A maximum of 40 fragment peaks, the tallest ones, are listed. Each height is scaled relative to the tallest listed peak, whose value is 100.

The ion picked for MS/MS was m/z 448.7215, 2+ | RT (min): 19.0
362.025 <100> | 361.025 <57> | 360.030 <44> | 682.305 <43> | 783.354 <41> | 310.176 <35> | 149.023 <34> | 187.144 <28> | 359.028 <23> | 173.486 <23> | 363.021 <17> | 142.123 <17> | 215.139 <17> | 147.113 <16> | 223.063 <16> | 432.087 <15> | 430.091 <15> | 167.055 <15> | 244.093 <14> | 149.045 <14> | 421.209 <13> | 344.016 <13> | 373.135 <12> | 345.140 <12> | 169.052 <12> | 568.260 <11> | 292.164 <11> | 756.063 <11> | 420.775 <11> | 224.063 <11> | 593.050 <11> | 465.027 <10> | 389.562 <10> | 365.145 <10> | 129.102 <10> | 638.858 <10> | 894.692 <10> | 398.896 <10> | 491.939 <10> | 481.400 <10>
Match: LTNEEYK
Assignment confidence: 99%
Theoretical neutral mass: 895.4287 Da | Error: -0.3 ppm | Share of listed intensity explained: 31% | Backbone bonds with an ion: 5 of 6 | Taxon: Chlamydomonas reinhardtii | Stretches of unproven order: none
Peak assignments: 129.102 y1-H2O; 147.113 y1; 187.144 a2; 215.139 b2; 292.164 y2-H2O; 310.176 y2; 345.140 int. TNE; 373.135 int. NEE; 421.209 y3-H2O; 568.260 y4; 682.305 y5; 783.354 y6

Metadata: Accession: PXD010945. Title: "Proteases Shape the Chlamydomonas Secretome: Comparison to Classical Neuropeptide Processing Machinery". Sample species: Chlamydomonas reinhardtii. Experimental condition: material: soluble secretome of mating gametes; extract: SDS-PAGE gel slice, tryptic digest. The peptides result from digestion with trypsin. MS instrument: Orbitrap Fusion.